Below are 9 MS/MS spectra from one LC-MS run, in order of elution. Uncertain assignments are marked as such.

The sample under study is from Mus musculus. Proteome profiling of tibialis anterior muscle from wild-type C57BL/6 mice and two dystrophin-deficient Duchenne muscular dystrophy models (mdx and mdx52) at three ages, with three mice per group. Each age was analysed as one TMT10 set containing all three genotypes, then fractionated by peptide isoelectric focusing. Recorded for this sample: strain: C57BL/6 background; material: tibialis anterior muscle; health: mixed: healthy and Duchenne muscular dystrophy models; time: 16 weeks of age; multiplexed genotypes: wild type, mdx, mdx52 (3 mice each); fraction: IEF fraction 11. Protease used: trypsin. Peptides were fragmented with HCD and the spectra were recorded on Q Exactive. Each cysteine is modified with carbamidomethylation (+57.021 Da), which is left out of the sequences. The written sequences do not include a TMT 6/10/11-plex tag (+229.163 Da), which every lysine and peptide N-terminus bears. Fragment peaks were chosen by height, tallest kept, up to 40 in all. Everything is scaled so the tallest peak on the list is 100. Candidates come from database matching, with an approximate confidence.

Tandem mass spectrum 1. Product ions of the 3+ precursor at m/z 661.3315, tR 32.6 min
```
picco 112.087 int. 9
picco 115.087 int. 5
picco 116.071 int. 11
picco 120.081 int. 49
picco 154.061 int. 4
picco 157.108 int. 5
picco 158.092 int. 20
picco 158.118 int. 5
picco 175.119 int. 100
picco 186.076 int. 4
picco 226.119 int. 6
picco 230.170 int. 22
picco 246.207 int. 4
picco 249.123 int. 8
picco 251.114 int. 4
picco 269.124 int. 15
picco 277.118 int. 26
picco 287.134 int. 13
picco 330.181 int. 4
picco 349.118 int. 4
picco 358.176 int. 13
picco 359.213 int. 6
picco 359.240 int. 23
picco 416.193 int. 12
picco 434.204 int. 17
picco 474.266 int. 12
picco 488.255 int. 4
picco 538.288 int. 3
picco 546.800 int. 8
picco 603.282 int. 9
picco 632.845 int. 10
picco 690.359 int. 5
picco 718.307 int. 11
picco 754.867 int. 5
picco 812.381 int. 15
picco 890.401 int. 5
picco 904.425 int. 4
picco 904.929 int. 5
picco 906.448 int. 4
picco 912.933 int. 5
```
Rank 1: EEDDKW[Trp->Kynurenin]QDDLAR
Reliability: fairly high, 85%
Other contenders: none
Peaks accounted for:
m/z 175.119: y1
m/z 359.240: y3
m/z 474.266: y4
m/z 632.845: y8(2+)
m/z 690.359: y9(2+)
m/z 359.213: b1
m/z 488.255: b2
m/z 603.282: b3
m/z 718.307: b4
m/z 538.288: b5(2+)
m/z 754.867: b8(2+)
m/z 812.381: b9(2+)
m/z 157.108: y1-H2O
m/z 158.092: y1-NH3
m/z 890.401: y7-NH3
m/z 112.087: R-NH3 immonium
m/z 230.170: intact tag

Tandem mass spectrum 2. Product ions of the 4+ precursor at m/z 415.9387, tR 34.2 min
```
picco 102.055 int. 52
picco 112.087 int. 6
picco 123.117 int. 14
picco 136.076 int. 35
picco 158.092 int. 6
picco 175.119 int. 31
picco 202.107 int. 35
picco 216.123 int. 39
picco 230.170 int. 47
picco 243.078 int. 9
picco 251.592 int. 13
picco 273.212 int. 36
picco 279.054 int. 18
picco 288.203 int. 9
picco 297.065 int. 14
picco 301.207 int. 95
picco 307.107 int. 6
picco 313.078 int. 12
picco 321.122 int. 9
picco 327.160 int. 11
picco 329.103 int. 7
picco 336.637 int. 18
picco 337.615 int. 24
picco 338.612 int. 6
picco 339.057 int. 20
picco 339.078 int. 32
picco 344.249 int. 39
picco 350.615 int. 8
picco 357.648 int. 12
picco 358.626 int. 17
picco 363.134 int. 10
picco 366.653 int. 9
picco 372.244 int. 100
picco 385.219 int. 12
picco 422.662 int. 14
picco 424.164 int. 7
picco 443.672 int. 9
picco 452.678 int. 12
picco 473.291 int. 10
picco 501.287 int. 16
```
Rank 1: AAEPDTDYENLR and a calcium ion in place of two protons (+37.947 Da), position not fixed by the fragments
Reliability: fairly high, 90%
Other contenders: none
Peaks accounted for:
m/z 175.119: y1
m/z 288.203: y2
m/z 366.653: y5(2+)
m/z 424.164: y6(2+)
m/z 301.207: b1
m/z 372.244: b2
m/z 501.287: b3
m/z 158.092: y1-NH3
m/z 385.219: y3-NH3
m/z 357.648: y5-H2O(2+)
m/z 273.212: a1
m/z 344.249: a2
m/z 473.291: a3
m/z 102.055: E immonium
m/z 112.087: R-NH3 immonium
m/z 136.076: Y immonium
m/z 230.170: intact tag

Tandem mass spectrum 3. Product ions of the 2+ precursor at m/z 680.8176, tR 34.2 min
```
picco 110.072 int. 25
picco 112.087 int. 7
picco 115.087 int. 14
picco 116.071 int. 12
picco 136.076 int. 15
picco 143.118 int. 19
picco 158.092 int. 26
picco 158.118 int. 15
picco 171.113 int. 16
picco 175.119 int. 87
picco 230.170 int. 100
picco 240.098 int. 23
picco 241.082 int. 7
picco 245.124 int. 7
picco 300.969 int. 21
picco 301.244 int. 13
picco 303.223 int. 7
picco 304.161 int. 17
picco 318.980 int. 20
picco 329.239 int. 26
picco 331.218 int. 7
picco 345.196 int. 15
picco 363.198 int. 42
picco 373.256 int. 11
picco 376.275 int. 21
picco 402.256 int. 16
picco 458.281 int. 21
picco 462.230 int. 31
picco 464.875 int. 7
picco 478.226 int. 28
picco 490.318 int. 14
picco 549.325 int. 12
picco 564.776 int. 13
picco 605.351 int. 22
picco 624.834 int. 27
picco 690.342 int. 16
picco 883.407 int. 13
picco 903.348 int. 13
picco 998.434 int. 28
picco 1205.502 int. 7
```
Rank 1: VEFM[Dioxidation]DDTSR
Reliability: fairly high, 85%
Other contenders: none
Peaks accounted for:
m/z 175.119: y1
m/z 363.198: y3
m/z 478.226: y4
m/z 903.348: y7
m/z 329.239: b1
m/z 458.281: b2
m/z 605.351: b3
m/z 883.407: b5
m/z 998.434: b6
m/z 158.092: y1-NH3
m/z 245.124: y2-NH3
m/z 301.244: a1
m/z 112.087: R-NH3 immonium
m/z 230.170: intact tag

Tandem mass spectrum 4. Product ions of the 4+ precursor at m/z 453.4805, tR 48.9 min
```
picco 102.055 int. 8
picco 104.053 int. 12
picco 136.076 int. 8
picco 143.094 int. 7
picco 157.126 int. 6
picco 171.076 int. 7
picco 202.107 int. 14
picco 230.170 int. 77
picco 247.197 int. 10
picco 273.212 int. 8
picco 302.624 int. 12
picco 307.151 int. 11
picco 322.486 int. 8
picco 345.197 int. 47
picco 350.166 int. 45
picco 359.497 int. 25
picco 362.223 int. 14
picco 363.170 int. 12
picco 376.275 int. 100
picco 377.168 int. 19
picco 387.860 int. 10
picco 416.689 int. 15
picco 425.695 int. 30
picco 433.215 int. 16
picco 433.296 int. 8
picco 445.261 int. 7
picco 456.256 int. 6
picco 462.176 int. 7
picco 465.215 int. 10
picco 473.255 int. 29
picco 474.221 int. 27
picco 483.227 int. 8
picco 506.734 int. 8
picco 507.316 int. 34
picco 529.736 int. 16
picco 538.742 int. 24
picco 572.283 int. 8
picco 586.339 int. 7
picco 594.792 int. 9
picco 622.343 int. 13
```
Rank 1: DQLEPPEIDMK with a calcium ion in place of two protons (+37.947 Da) (unlocalised)
Reliability: fairly high, 90%
Other contenders: none
Peaks accounted for:
m/z 376.275: y1
m/z 507.316: y2
m/z 622.343: y3
m/z 345.197: b1
m/z 473.255: b2
m/z 586.339: b3
m/z 445.261: a2
m/z 102.055: E immonium
m/z 104.053: M immonium
m/z 230.170: intact tag

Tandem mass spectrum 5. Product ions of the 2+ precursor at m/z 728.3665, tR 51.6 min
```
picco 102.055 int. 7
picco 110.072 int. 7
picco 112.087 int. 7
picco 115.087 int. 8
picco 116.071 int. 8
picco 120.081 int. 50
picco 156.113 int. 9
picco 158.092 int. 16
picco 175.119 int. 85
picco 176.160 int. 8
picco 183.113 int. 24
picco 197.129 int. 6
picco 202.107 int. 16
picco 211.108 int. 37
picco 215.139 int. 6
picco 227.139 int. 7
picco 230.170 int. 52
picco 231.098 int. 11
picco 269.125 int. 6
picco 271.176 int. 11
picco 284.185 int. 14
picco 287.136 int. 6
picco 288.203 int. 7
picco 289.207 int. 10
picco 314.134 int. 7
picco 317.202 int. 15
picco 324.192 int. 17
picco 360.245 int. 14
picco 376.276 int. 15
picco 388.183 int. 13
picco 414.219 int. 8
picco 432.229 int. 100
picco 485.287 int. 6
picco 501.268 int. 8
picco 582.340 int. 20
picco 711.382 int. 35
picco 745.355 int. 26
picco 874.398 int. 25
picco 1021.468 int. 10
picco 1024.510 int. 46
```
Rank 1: SDPTDEFFLR
Reliability: high, 99%
Other contenders: none
Peaks accounted for:
m/z 175.119: y1
m/z 288.203: y2
m/z 582.340: y4
m/z 711.382: y5
m/z 1024.510: y8
m/z 317.202: b1
m/z 432.229: b2
m/z 745.355: b5
m/z 874.398: b6
m/z 1021.468: b7
m/z 158.092: y1-NH3
m/z 271.176: y2-NH3
m/z 414.219: b2-H2O
m/z 289.207: a1
m/z 314.134: internal DPT
m/z 102.055: E immonium
m/z 112.087: R-NH3 immonium
m/z 120.081: F immonium
m/z 230.170: intact tag

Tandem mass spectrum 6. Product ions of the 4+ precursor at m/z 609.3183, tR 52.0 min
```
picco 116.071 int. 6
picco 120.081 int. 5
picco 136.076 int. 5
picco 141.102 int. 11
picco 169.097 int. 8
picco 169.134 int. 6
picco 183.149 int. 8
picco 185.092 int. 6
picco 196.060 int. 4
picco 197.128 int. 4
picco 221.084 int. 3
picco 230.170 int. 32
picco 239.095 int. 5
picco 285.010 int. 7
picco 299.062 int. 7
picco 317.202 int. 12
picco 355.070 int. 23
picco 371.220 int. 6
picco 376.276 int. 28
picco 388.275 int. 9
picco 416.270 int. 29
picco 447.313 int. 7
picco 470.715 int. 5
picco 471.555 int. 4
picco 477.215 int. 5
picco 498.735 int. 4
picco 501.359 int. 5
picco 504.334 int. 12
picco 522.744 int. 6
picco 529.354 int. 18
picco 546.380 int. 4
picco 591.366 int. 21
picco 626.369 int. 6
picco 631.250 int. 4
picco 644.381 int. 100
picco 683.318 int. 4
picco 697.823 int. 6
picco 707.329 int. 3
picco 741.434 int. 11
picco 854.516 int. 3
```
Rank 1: SVIDPIPAPVGDSNVDSGAK plus a calcium ion in place of two protons (+37.947 Da), site not determined
Reliability: fairly high, 90%
Other contenders: none
Peaks accounted for:
m/z 376.276: y1
m/z 447.313: y2
m/z 504.334: y3
m/z 591.366: y4
m/z 522.744: y8(2+)
m/z 317.202: b1
m/z 416.270: b2
m/z 529.354: b3
m/z 644.381: b4
m/z 741.434: b5
m/z 854.516: b6
m/z 470.715: y7-NH3(2+)
m/z 697.823: y12-H2O(2+)
m/z 626.369: b4-H2O
m/z 388.275: a2
m/z 501.359: a3
m/z 141.102: internal PA-CO
m/z 169.097: internal PA
m/z 169.134: internal PV-CO
m/z 197.128: internal PV
m/z 230.170: intact tag

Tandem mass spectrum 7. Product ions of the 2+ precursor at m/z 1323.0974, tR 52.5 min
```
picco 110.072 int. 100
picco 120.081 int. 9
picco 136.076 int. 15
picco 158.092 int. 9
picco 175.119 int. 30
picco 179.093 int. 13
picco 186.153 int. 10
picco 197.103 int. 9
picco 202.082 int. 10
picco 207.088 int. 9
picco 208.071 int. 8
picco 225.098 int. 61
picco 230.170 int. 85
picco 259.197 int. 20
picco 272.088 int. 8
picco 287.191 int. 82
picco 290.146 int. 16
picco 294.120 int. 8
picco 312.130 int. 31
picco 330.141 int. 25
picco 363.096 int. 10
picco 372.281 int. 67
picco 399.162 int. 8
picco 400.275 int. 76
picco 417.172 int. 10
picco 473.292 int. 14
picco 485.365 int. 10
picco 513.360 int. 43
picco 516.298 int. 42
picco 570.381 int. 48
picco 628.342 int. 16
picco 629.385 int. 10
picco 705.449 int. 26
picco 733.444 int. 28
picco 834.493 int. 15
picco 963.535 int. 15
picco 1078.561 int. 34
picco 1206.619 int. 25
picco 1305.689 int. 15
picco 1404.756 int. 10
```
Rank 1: GILGYTEDQVVSCDFNSNSHSS
Reliability: high, 99%
Other contenders: none
Peaks accounted for:
m/z 330.141: y3
m/z 417.172: y4
m/z 287.191: b1
m/z 400.275: b2
m/z 513.360: b3
m/z 570.381: b4
m/z 733.444: b5
m/z 834.493: b6
m/z 963.535: b7
m/z 1078.561: b8
m/z 1206.619: b9
m/z 1305.689: b10
m/z 1404.756: b11
m/z 312.130: y3-H2O
m/z 399.162: y4-H2O
m/z 259.197: a1
m/z 372.281: a2
m/z 485.365: a3
m/z 705.449: a5
m/z 197.103: internal SH-CO
m/z 202.082: internal NS
m/z 207.088: internal SH-H2O
m/z 225.098: internal SH
m/z 363.096: internal SCD
m/z 110.072: H immonium
m/z 120.081: F immonium
m/z 136.076: Y immonium
m/z 230.170: intact tag

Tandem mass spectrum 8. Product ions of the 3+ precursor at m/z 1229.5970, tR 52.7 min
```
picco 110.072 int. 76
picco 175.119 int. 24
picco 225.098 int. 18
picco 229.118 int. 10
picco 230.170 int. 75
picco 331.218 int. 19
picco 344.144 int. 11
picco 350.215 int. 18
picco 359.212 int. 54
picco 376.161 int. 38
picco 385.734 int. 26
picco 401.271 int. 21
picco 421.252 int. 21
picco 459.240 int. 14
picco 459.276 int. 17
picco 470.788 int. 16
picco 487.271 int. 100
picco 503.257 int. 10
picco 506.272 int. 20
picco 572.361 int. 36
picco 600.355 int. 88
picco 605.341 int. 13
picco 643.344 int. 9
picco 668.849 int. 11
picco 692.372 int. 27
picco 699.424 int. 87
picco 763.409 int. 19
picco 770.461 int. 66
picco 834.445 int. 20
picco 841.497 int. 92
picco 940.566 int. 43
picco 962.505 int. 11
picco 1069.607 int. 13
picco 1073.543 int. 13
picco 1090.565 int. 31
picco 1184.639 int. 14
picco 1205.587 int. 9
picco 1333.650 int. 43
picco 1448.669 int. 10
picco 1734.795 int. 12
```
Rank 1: EQIVAAVEDTSVEGSAHSAQDGADQQAASVLW[Dioxidation]R
Reliability: fairly high, 90%
Other contenders: none
Peaks accounted for:
m/z 175.119: y1
m/z 506.272: y3
m/z 605.341: y4
m/z 692.372: y5
m/z 763.409: y6
m/z 834.445: y7
m/z 962.505: y8
m/z 1090.565: y9
m/z 1205.587: y10
m/z 1333.650: y12
m/z 1448.669: y13
m/z 1734.795: y16
m/z 359.212: b1
m/z 487.271: b2
m/z 600.355: b3
m/z 699.424: b4
m/z 770.461: b5
m/z 841.497: b6
m/z 940.566: b7
m/z 1069.607: b8
m/z 1184.639: b9
m/z 376.161: y2-NH3
m/z 1073.543: y9-NH3
m/z 331.218: a1
m/z 459.276: a2
m/z 572.361: a3
m/z 225.098: internal HS
m/z 229.118: internal VE
m/z 344.144: internal VED
m/z 110.072: H immonium
m/z 230.170: intact tag

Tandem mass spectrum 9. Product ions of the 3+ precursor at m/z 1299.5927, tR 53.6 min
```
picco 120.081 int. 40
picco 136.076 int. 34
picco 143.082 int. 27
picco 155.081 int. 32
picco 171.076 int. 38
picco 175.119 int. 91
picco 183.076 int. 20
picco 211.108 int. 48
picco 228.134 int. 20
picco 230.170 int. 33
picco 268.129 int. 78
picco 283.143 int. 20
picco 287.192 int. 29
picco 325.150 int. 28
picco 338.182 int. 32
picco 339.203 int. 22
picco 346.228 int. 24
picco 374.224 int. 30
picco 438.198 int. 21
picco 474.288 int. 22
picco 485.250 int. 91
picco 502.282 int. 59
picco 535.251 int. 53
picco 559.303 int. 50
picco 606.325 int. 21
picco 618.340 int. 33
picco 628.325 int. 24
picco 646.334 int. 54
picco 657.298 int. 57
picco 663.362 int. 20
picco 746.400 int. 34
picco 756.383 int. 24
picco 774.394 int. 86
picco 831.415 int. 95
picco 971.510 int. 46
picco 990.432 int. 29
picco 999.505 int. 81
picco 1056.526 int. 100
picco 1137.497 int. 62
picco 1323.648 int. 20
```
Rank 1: not identified